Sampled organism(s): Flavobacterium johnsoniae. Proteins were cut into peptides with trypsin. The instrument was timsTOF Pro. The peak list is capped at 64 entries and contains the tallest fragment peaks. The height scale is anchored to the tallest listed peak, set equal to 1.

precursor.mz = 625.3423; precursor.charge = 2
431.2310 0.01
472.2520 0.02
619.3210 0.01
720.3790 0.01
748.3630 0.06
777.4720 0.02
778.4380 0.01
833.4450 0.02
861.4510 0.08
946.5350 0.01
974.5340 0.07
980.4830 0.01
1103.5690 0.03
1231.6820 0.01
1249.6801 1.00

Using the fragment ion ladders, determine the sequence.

Precursor at m/z 625.3423 and 2+, hence neutral mass 1248.670 Da.

b series read N-terminus first; origin at a proton (1.007):
b(n) 472.2520: +471.2447 = a gap, not read here
b(n) 619.3210: +147.0690 = F
b(n) 748.3630: +129.0420 = E
b(n) 861.4510: +113.0880 = L/I
b(n) 974.5340: +113.0830 = L/I
b(n) 1103.5690: +129.0350 = E
Going from the last b ion to the whole peptide (MH+ minus water): 128.10 = K

So far the sequence reads [471.2447]FELLEK, with masses in place of the unread parts. L is written for L/I.

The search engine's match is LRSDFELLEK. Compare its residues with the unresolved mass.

471.2447 = LRSD (calculated 471.244)
Whole peptide: calculated 1248.671 Da, measured 1248.670.

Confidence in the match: high, 99%
Fragment ions:
mz,ion
778.4380,y6
980.4830,y8 +SD
472.2520,b4
619.3210,b5 +F
748.3630,b6 +E
861.4510,b7 +L
431.2310,b7^2
974.5340,b8 +L
1103.5690,b9 +E
946.5350,a8
1249.6801,precursor